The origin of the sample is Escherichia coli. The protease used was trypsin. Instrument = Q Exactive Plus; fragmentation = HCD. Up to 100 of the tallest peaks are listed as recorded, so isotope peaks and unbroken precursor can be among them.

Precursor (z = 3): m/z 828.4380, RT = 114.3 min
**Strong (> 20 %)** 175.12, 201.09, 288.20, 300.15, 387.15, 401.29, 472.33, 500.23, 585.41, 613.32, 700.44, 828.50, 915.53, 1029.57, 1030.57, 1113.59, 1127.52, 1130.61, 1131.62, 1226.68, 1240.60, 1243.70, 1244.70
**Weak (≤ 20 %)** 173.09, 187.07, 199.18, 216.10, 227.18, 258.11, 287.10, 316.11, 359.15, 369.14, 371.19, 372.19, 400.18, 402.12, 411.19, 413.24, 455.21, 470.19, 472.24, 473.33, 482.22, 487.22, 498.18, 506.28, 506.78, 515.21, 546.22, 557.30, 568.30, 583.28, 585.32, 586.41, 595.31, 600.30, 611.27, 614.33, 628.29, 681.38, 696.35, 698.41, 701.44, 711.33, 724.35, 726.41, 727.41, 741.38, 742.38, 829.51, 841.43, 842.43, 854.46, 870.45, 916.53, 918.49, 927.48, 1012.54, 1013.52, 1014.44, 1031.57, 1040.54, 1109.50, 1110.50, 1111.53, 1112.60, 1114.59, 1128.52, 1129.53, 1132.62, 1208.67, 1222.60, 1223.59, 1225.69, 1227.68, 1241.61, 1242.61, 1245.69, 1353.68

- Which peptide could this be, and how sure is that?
    AEGEILLDGDNILTNSQDIALLR [firm]

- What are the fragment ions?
  y1 = 175.12, y2 = 288.20, y3 = 401.29, y4 = 472.33, y5 = 585.41, y6 = 700.44, y8 = 915.53, y9 = 1029.57, y10 = 1130.61, y11 = 1243.70, y20++ = 1113.59, b2 = 201.09, b3 = 258.11, b4 = 387.15, b5 = 500.23, b6 = 613.32, b7 = 726.41, b8 = 841.43, b11 = 1127.52, b12 = 1240.60, b13 = 1353.68, y9-NH3 = 1012.54, y9-H2O++ = 506.28, y10-H2O = 1112.60, y10-NH3++ = 557.30, y11-H2O = 1225.69, y11-NH3 = 1226.68, y16-H2O++ = 870.45, y17-NH3++ = 927.48, b4-H2O = 369.14, b5-H2O = 482.22, b6-H2O = 595.31, b11-H2O = 1109.50, b12-H2O = 1222.60, a2 = 173.09, a4 = 359.15, a5 = 472.24, a6 = 585.32, EG internal = 187.07, IL-CO internal = 199.18, TN internal = 216.10, IL internal = 227.18, GDN internal = 287.10, GEI internal = 300.15, EGE internal = 316.11, GDNI internal = 400.18, DGDN internal = 402.12, GEIL internal = 413.24, y4 iso1 = 473.33, y5 iso1 = 586.41, b6 iso1 = 614.33, y6 iso1 = 701.44, b7 iso1 = 727.41, b8 iso1 = 842.43, y8 iso1 = 916.53, y9 iso1 = 1030.57, y9 iso2 = 1031.57, b11 iso1 = 1128.52, b11 iso2 = 1129.53, y10 iso1 = 1131.62, y10 iso2 = 1132.62, y11-NH3 iso1 = 1227.68, b12 iso1 = 1241.61, b12 iso2 = 1242.61, y11 iso1 = 1244.70

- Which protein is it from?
  Phosphate import ATP-binding protein PstB (pstB, P0AAH2), residues 68 to 90.

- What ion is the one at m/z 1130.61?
  The annotation at m/z 1130.61 is y10, which stands for the last 10 residues (TNSQDIALLR), charge 1+.

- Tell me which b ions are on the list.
  b2, b3, b4, b5, b6, b7, b8, b11, b12 and b13.